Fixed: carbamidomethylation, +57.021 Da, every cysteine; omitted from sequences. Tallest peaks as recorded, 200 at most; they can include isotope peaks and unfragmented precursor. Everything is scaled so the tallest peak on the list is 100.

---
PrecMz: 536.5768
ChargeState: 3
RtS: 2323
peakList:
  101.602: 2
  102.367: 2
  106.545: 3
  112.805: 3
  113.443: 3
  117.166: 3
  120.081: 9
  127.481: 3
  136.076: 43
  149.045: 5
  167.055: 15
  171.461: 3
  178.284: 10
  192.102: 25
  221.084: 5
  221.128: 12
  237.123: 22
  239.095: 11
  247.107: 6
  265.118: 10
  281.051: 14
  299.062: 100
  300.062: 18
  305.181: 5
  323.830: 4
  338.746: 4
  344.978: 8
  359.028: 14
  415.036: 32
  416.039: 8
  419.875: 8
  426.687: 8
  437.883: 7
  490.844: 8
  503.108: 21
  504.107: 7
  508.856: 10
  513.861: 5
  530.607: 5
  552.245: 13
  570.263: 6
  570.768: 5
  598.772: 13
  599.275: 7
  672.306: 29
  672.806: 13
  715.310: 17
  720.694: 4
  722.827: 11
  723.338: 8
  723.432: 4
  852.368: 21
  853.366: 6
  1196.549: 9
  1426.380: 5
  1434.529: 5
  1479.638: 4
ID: YTFGSTVHYSCTGK
Posterior probability: 0.99
Competing matches: none close
Mods: only the fixed ones
Formula: C71H102N18O23S
Mass error: -0.0 ppm
Share of listed intensity explained: 38%
Bonds covered: 8 of 13
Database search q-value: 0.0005
Protein match: CUB and sushi domain-containing protein 3 (CSMD3, Q7Z407)
Position in protein: 3011-3024
Interpreted peaks: 120.081: imm(F), 136.076: imm(Y), 237.123: a2+, 247.107: b2-H2O+, 265.118: b2+, 305.181: y3+, 426.687: y7++, 552.245: y5+, 570.263: y10++, 570.768: y10++ isotope, 598.772: y11++, 599.275: y11++ isotope, 672.306: y12++, 672.806: y12++ isotope, 715.310: y6+, 722.827: y13++, 852.368: y7+, 853.366: y7+ isotope, 1196.549: y11+

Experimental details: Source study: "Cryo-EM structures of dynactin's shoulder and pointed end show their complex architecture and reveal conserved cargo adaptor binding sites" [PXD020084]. In terms of species, the sample is from Homo sapiens. Cleaved with trypsin. The instrument was Orbitrap Fusion Lumos.